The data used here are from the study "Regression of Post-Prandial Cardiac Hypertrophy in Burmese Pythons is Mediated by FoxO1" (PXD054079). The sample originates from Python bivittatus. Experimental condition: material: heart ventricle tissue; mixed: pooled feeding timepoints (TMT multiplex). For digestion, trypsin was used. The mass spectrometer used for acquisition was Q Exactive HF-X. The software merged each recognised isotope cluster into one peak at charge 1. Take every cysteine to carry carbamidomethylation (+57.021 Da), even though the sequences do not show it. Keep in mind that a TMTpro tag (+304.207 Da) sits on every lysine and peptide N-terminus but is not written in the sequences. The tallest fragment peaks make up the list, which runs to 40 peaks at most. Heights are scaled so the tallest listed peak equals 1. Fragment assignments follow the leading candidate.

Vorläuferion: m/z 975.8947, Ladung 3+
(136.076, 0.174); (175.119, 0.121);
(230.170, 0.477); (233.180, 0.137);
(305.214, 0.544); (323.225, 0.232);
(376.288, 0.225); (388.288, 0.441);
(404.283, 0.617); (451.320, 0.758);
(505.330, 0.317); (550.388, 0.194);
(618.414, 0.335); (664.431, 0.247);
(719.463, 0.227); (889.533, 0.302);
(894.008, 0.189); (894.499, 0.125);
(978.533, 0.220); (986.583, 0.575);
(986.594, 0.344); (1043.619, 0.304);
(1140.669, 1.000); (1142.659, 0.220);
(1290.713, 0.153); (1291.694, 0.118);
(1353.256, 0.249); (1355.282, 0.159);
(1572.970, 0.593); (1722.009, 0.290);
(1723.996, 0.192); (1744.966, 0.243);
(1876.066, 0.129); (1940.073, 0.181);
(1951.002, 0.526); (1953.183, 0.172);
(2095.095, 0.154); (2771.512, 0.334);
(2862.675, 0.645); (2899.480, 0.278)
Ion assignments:
y_8: 1140.67
y_1: 451.32
b_1: 404.28
y_9: 1572.97
cleaved tag: 305.21
y_6: 986.59
b_3: 618.41
b_2: 505.33
y_7: 1043.62
b_10-CH4SO: 1722.01
y_3: 664.43
b_4: 719.46
a_1: 376.29
y_2: 550.39
b_12: 1940.07
b_12-CH4SO: 1876.07
Peptide call: VTITMQIM[Oxidation]DKPGPPQNVK [medium]; VTITM[Oxidation]QIMDKPGPPQNVK [very low]
Protein match: Myosin-binding protein C, cardiac-type (LOC103059827, A0A9F2QZM3)
Observed mass: 2924.662 Da